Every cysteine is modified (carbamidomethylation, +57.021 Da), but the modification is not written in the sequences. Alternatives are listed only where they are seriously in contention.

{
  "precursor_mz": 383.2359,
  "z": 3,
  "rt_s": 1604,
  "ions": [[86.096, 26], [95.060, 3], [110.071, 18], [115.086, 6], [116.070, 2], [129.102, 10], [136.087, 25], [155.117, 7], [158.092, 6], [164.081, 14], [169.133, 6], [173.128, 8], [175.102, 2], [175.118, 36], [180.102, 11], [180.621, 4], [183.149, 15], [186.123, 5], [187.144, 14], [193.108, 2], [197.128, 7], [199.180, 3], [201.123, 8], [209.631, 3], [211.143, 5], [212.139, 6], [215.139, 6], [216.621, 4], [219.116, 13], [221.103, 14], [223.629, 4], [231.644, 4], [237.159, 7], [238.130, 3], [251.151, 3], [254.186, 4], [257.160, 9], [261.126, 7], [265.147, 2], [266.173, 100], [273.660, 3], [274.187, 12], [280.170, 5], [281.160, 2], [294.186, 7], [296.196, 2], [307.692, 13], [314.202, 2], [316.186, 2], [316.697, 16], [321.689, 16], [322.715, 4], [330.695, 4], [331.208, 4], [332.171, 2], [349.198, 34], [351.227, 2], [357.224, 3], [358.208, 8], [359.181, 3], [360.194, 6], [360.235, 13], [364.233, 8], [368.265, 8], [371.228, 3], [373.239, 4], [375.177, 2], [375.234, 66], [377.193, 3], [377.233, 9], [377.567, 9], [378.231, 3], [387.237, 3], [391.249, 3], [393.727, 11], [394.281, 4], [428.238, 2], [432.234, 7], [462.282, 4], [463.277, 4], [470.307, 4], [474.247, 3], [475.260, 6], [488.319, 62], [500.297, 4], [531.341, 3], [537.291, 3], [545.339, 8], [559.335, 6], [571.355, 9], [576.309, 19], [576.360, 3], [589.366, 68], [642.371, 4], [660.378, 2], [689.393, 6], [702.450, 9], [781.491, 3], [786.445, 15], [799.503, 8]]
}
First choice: (+26.02)-HGKPITLTVR
Certainty: 0.45
Other candidates: (+26.02)-HGKPLTLTVR, probability 0.45
Fragment ions, taking the likeliest candidate: imm(L/I) (86.10), imm(H) (110.07), a1 (136.09), y1-NH3 (158.09), b1 (164.08), internal TV-CO (173.13), b3(2+) (175.10), y1 (175.12), internal PI-CO (183.15), internal GK (186.12), internal IT-CO (187.14), a2 (193.11), internal IT-H2O (197.13), internal TV (201.12), internal PI (211.14), internal IT (215.14), b2 (221.10), b4(2+) (223.63), y2-NH3 (257.16), y2 (274.19), b5(2+) (280.17), internal TLT (316.19), b6-H2O(2+) (321.69), b6(2+) (330.70), b3-NH3 (332.17), b3 (349.20), y3-H2O (357.22), y3-NH3 (358.21), y3 (375.23), precursor-H2O(3+) (377.23), precursor-H2O(3+) 13C (377.57), b7-H2O(2+) (378.23), b7(2+) (387.24), y7-H2O(2+) (391.25), b4-H2O (428.24), y4-H2O (470.31), y4 (488.32), a5 (531.34), b5 (559.34), y5-H2O (571.36), y5 (589.37), b6-H2O (642.37), b6 (660.38), y6 (702.45), y7-H2O (781.49), y7 (799.50)

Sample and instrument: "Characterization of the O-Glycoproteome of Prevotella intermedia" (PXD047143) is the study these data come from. Sampled organism(s): Prevotella intermedia ATCC 25611 = DSM 20706. Conditions of this sample: strain: ATCC 25611. The proteins had been digested by trypsin. Note that the instrument was Orbitrap Fusion Lumos.